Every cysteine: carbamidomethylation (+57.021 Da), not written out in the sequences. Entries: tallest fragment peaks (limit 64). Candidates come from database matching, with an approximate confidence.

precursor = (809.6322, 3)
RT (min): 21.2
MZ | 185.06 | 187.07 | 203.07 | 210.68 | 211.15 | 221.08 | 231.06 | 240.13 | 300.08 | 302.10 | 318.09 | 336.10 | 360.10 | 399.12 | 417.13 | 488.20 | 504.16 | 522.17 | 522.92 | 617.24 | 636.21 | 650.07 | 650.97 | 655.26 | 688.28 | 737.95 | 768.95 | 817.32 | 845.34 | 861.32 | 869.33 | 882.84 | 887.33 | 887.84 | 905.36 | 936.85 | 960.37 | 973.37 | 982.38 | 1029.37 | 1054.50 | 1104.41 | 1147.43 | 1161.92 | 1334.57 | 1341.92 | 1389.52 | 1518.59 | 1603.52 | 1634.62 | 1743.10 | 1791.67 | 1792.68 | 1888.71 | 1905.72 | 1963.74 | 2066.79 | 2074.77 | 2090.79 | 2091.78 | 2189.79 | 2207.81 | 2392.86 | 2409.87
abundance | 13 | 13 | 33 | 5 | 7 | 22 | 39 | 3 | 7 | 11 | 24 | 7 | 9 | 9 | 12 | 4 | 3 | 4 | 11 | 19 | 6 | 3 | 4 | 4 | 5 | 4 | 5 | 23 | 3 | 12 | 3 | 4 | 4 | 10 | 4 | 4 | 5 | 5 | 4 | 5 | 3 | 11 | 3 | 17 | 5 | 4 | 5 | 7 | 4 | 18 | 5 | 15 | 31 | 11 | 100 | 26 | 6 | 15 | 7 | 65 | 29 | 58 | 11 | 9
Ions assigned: 187.07: EG internal, 203.07: a(2), 221.08: y(2), 231.06: b(2), 302.10: GED internal, 318.09: y(3)-H2O, 336.10: y(3), 360.10: b(3), 417.13: GEDD internal, 488.20: b(4), 504.16: y(5)-H2O, 522.17: y(5), 617.24: b(5), 636.21: y(6), 688.28: b(6), 817.32: b(7), 887.33: b(16)-H2O++, 973.37: b(18)-NH3++, 1147.43: y(21)-H2O++, 1518.59: b(13), 1791.67: b(16), 1792.68: b(16) 13C, 1888.71: b(17)-NH3, 1905.72: b(17), 2074.77: b(19)-NH3, 2091.78: b(19), 2189.79: b(20)-NH3
Matches: {"DDEKEAEEGEDDRDSANGEDDS": "99%"}
Mass error: -0.1 ppm; Intensity explained: 62%; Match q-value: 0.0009; Organism: Homo sapiens; Measured neutral mass: 2425.875 Da; Order not shown by the fragments: E8-R13, D14-A16, G18-E19, D21-S22

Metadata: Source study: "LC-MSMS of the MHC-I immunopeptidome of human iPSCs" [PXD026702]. Species sampled: Homo sapiens. Data were acquired on peptides that had not been treated with a protease. MS instrument: Q Exactive HF.